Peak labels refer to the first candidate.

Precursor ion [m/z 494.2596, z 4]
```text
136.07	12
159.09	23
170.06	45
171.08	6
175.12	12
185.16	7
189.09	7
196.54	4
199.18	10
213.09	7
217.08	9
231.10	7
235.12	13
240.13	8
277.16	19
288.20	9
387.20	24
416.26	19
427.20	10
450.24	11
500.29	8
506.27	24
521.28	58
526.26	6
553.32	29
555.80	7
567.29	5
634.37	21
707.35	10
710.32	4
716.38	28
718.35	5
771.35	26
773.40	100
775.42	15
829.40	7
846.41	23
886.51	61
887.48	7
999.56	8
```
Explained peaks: [(175.12, "y_1 +R"), (288.20, "y_2 +L"), (416.26, "y_3 +Q"), (553.32, "y_4 +H"), (277.16, "y_4 2+"), (716.38, "y_5 +Y"), (773.40, "y_6 +G"), (387.20, "y_6 2+"), (999.56, "y_8 +II"), (500.29, "y_8 2+"), (555.80, "y_9-H2O 2+"), (427.20, "b_3-NH3"), (526.26, "b_4-NH3"), (189.09, "DT-CO internal"), (213.09, "TE-H2O internal"), (217.08, "DT internal"), (231.10, "TE internal"), (159.09, "Imm-W")]
Match: WEKVSDTEIIGYHQLR (almost certain)
PTMs: none; Matched intensity: 46%; Backbone bonds with an ion: 7 of 15; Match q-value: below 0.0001; Residues the ladder does not order: W1-E8

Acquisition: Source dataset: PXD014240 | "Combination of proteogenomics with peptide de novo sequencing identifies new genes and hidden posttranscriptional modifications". Taxon: Sordaria macrospora. Proteins were digested with trypsin.